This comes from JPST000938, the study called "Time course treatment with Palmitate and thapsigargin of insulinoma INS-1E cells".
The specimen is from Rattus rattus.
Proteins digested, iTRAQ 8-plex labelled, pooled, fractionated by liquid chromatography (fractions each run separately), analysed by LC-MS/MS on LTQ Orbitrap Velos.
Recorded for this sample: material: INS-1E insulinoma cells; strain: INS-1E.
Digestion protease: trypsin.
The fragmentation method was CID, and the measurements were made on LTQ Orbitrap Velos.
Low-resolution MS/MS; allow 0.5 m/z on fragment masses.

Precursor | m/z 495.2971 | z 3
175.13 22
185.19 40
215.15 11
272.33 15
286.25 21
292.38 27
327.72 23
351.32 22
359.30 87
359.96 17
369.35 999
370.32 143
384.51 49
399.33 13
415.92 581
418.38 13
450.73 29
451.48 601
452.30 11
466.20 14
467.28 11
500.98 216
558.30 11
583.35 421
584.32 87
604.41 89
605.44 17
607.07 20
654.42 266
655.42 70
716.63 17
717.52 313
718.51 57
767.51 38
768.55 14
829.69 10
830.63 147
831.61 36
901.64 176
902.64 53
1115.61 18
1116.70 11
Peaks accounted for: 175.13 = y1+, 369.35 = y3+, 185.19 = y3++, 583.35 = y5+, 292.38 = y5++, 654.42 = y6+, 327.72 = y6++, 767.51 = y7+, 384.51 = y7++, 418.38 = b1+, 604.41 = b3+, 717.52 = b4+, 359.30 = b4++, 830.63 = b5+, 415.92 = b5++, 901.64 = b6+, 451.48 = b6++, 500.98 = b7++, 351.32 = y3-H2O+, 370.32 = y3+ iso1, 584.32 = y5+ iso1, 605.44 = b3+ iso1, 718.51 = b4+ iso1, 768.55 = y7+ iso1, 831.61 = b5+ iso1, 902.64 = b6+ iso1
Proposed peptide: [iTRAQ8plex]-IDALLAVDPPR
Assignment confidence: confident, 99%
Mods: an iTRAQ 8-plex tag on the N-terminus
Molecular formula: C60[13C]7H114N17[15N]O19
Calculated monoisotopic mass: 1482.8713 Da
Mass error: -1.2 ppm
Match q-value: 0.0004
Protein: Motor neuron and pancreas homeobox 1 (Mnx1, M0R6D8)
Position in protein: 9-19
Precursor neutral mass: 1482.869 Da
Order not shown by the fragments: D2-A3